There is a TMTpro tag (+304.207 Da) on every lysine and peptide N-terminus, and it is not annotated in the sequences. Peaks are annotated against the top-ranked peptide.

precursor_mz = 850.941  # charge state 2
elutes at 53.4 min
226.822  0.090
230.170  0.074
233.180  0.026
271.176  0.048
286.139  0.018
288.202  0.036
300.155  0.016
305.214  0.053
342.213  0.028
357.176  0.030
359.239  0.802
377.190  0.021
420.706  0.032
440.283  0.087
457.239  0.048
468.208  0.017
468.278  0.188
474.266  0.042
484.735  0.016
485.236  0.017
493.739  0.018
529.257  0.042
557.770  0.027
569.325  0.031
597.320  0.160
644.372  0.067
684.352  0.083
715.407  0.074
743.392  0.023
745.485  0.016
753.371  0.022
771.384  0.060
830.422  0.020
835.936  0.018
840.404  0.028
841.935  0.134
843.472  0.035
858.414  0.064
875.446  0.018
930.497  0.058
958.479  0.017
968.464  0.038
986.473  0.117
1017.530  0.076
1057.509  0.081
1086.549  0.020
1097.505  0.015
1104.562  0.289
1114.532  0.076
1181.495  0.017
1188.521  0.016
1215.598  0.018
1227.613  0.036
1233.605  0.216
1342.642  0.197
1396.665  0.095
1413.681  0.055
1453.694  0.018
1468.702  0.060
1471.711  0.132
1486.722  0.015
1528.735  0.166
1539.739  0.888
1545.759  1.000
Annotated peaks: y2-17 = 271.18, int GLD = 286.14, y2 = 288.20, int LDA = 300.16, cleaved tag = 305.21, y3-17 = 342.21, int AGLD = 357.18, y3 = 359.24, a1 = 440.28, y4-17 = 457.24, b1 = 468.28, y4 = 474.27, a2 = 569.33, b2 = 597.32, y6 = 644.37, b3 = 684.35, y7 = 715.41, a4 = 743.39, b4-18 = 753.37, b4 = 771.38, a5 = 830.42, b5-18 = 840.40, p-18^2 = 841.94, y8 = 843.47, b5 = 858.41, y9 = 930.50, a6 = 958.48, b6-18 = 968.46, b6 = 986.47, y10 = 1017.53, b7 = 1057.51, y11-18 = 1086.55, b8-17 = 1097.51, y11 = 1104.56, b8 = 1114.53, y12-18 = 1215.60, b9 = 1227.61, y12 = 1233.61, b10 = 1342.64, b11-17 = 1396.67, b11 = 1413.68
Sequence: YESSSQAGLDAIR
Match probability: 99%
Molecular formula: C66[13C]7H118N18[15N]2O26; Calculated mass: 1699.8702 Da; Source protein: Pmm protein (pmm, Q6MRQ8); Location: 432-444; Protein's organism: Bdellovibrio bacteriovorus; Measured neutral mass: 1699.867 Da; Order taken from the database: I12-R13

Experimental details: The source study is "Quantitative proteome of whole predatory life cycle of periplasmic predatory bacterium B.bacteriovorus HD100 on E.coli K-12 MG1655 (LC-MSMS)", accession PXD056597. The sample is from Bdellovibrio bacteriovorus HD100. Sample conditions: strain: HD100 and K-12 MG1655; material: cell pellet; genotype: wild type; medium: Ca/HEPES buffer. The peptides come from proteins digested with trypsin. The peptides were measured on Orbitrap Fusion Lumos.